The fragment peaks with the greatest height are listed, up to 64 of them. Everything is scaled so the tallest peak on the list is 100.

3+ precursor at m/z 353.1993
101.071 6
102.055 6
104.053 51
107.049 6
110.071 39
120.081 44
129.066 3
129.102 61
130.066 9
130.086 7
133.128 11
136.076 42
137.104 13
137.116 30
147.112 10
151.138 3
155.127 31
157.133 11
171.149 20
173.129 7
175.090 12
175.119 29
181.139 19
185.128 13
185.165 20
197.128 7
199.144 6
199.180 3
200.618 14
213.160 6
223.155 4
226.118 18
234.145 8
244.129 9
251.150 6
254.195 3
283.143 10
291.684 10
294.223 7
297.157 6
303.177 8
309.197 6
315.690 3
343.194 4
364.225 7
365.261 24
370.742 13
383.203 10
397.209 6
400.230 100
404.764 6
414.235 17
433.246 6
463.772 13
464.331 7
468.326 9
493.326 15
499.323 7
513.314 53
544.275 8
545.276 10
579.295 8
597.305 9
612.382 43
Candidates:
* MADKVLPQR [99%]
Molecular formula: C45H80N14O13S
Error: +1.0 ppm
Explained intensity: 38%
Cleavages seen: 7 of 8
From protein: SWI/SNF-related matrix-associated actin-dependent regulator of chromatin subfamily D member 2 (SMARCD2, Q92925)
Position in protein: 140-148
Residues the ladder does not order: A2-D3
Explained peaks:
- 101.071: imm. Q
- 104.053: imm. M
- 175.090: a(2)
- 175.119: y(1)
- 200.618: y(3)++
- 303.177: y(2)
- 343.194: internal DKV
- 370.742: y(6)++
- 383.203: y(3)-NH3
- 400.230: y(3)
- 414.235: internal ADKV
- 463.772: y(8)++
- 513.314: y(4)
- 545.276: b(5)
- 612.382: y(5)

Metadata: The biological material was derived from Homo sapiens. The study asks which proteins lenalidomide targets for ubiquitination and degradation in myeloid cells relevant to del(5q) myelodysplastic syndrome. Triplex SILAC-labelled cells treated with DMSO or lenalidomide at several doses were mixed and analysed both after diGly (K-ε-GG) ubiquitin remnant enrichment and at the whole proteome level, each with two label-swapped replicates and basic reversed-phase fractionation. Sample conditions: extract: whole proteome; method: triplex SILAC (light/medium/heavy), basic reversed-phase fractionation, Q Exactive; silac mix: light DMSO, medium lenalidomide 1 uM, heavy lenalidomide 10 uM; fraction: 01. Digested with trypsin. MS2 fragmentation method: HCD.